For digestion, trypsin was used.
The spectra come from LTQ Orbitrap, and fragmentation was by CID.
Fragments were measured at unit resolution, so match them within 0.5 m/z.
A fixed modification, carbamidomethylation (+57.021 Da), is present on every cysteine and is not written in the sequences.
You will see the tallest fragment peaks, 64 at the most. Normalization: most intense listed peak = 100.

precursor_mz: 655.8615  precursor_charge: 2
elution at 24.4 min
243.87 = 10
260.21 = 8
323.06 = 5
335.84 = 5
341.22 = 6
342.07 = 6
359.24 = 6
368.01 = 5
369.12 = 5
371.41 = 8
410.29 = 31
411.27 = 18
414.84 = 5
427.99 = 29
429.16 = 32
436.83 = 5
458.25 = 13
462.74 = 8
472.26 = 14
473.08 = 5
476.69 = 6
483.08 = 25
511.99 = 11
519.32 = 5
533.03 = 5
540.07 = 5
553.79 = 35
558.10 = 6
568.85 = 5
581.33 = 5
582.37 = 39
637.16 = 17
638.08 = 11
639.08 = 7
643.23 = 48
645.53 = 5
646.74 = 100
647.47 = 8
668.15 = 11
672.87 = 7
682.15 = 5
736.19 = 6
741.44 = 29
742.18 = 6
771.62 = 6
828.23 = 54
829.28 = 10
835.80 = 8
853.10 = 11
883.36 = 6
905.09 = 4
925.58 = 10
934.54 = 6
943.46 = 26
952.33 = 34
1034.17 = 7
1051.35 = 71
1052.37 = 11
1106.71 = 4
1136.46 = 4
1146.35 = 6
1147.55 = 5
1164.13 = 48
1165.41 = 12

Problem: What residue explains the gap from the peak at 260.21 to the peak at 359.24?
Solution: Difference 99.03, in line with valine (V) (residue mass 99.07).

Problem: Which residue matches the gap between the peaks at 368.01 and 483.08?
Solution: Gap 115.07: aspartate (D), residue mass 115.03.

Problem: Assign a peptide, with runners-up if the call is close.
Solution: FGYDGKGQVVLK (99%)

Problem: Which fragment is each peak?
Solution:
646.74 → precursor-H2O++
1051.35 → b10+
828.23 → y8+
643.23 → y6+
582.37 → y11++
553.79 → y10++
952.33 → b9+
943.46 → y9+
483.08 → b4+
472.26 → y9++
458.25 → y4+
1052.37 → b10+ iso1
853.10 → b8+
511.99 → a5+
668.15 → b6+
829.28 → y8+ iso1
260.21 → y2+
359.24 → y3+
368.01 → b3+
540.07 → b5+
1136.46 → a11+

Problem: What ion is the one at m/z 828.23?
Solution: m/z 828.23 is due to y8+, that is, the last 8 residues (GKGQVVLK), charge 1+.